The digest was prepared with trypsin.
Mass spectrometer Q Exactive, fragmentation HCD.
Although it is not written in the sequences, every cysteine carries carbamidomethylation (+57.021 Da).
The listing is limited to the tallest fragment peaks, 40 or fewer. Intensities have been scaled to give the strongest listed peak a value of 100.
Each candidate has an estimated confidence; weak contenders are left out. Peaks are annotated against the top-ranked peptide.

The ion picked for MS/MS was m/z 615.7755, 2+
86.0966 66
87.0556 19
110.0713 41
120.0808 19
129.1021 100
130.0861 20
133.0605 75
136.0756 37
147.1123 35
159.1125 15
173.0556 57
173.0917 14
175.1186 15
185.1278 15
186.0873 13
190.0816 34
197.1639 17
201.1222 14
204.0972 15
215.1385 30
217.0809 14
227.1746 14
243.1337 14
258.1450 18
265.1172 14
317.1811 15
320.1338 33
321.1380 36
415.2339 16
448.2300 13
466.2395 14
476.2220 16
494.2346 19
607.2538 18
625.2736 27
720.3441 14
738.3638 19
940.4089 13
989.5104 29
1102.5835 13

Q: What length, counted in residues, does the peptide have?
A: Length: 11 residues.

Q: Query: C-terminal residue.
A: Asparagine (N)

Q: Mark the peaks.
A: 133.0605 [y1+ +N]; 190.0816 [y2+ +G]; 243.1337 [b2+ +EL]; 494.2346 [b4+ +NH]; 625.2736 [b5+ +M]; 738.3638 [b6+ +L]; 940.4089 [b8+ +SD]; 173.0556 [y2-NH3+]; 476.2220 [b4-H2O+]; 720.3441 [b6-H2O+]; 215.1385 [a2+]; 466.2395 [a4+]; 607.2538 [precursor-NH3++]; 201.1222 [int(LS)]; 217.0809 [int(DT)]; 86.0966 [imm(L/I)]; 87.0556 [imm(N)]; 110.0713 [imm(H)]

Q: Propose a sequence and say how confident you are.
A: ELNHMLSDTGN - very strong

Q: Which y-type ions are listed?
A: y1 and y2.

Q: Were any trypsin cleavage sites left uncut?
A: The peptide contains none.

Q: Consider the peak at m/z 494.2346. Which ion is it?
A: The ion observed at m/z 494.2346 is b4+. It represents the first 4 residues (ELNH), charge 1+.